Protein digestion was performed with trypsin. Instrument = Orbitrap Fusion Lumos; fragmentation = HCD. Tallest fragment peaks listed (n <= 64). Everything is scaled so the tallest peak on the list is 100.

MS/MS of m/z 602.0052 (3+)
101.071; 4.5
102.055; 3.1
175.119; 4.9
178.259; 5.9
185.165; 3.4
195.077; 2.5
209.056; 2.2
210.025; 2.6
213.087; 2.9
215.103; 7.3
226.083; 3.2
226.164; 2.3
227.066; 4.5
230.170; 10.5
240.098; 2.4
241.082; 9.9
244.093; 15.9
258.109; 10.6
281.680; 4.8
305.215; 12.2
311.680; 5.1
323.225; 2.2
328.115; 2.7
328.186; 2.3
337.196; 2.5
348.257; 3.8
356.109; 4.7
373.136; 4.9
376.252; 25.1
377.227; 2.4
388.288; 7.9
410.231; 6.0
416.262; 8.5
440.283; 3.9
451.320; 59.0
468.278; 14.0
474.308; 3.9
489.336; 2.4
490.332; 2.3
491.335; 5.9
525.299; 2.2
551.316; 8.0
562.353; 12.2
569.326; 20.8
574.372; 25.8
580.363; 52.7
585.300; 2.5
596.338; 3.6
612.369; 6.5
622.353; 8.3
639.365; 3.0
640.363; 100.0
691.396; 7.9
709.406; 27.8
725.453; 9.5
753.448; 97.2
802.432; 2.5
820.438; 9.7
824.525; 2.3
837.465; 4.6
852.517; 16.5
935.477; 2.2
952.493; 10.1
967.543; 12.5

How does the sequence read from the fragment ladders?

The precursor's neutral mass is 1802.994 Da, given m/z 602.0052 and charge 3+.

y-ion ladder, read starting at the C-terminus, from H2O plus a proton (19.018):
y1 451.320: +432.302 = K(+304.21)
y2 580.363: +129.043 = E
y3 709.406: +129.043 = E
y4 837.465: +128.059 = Q
y5 952.493: +115.028 = D
MH+ - last y ion: 851.51 = residues left unassigned

Start at 1.007 (a proton) and follow the b series from the N-terminus:
b1 468.278: +467.271 = Y with the terminal +304.21
b2 569.326: +101.048 = T
b3 640.363: +71.037 = A
b4 753.448: +113.085 = L/I
b5 852.517: +99.069 = V
b6 967.543: +115.026 = D

Peptide: [TMTpro]-YTALVDQEEK[TMTpro] | calculated mass: 1802.991 Da. Caveat: nothing in these steps tells L from I.

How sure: near certain, 99%
Interpreted peaks:
ion	m/z
b3	640.363
b4	753.448
y1	451.320
y2	580.363
y3	709.406
b2	569.326
b5	852.517
internal DQ	244.093
b1	468.278
b6	967.543
y2-H2O	562.353
whole tag	305.215
internal QE	258.109
y5	952.493
y4-NH3	820.438
a4	725.453
b3-H2O	622.353
b2-H2O	551.316
y3-H2O	691.396
internal VD	215.103
a3	612.369
y4-H2O^2+	410.231
internal DQE	373.136
y2-H2O^2+	281.680
y4	837.465
Imm-Q	101.071
a1	440.283
Imm-E	102.055
internal QE-H2O	240.098
internal LVD	328.186
y1^2+	226.164
a5	824.525